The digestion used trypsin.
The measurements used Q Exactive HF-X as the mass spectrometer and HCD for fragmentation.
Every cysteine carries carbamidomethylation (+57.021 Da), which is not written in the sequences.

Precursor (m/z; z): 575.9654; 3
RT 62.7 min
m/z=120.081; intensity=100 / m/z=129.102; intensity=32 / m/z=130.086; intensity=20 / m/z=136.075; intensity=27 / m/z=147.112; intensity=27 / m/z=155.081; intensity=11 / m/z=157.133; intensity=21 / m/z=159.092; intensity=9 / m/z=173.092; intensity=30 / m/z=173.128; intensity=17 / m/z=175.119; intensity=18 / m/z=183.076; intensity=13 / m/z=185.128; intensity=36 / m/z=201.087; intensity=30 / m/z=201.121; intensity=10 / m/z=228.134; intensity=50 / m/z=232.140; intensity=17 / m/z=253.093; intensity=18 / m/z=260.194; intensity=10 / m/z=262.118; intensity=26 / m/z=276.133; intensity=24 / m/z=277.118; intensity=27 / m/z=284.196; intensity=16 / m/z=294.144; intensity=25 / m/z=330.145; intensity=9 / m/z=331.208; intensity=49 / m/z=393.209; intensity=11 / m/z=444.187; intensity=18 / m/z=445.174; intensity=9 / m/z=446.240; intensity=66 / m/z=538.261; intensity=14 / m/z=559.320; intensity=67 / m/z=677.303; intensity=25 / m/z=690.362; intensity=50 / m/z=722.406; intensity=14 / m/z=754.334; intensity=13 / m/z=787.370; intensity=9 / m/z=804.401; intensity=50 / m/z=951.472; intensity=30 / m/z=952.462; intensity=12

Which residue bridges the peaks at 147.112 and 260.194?
Measured gap 113.082 versus residue mass 113.084: a match to leucine or isoleucine (L/I).

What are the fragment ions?
| m/z | ion |
|---|---|
| 147.112 | y1 |
| 260.194 | y2 |
| 722.406 | y6 |
| 253.093 | b2 |
| 538.261 | b5 |
| 754.334 | b7 |
| 677.303 | b12^2 |
| 129.102 | y1-18 |
| 130.086 | y1-17 |
| 136.075 | imm. Y |

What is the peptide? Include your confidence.
  HDSVVSEHIAYDLLK (firm)
Further peaks fit a co-eluting peptide: EAFNMIDVGR, charge 2, m/z 576.28; its peaks: y1 175.119, b2 201.087, y2 232.140, y3 331.208, y5 559.320, y6 690.362, y7 804.401, y8 951.472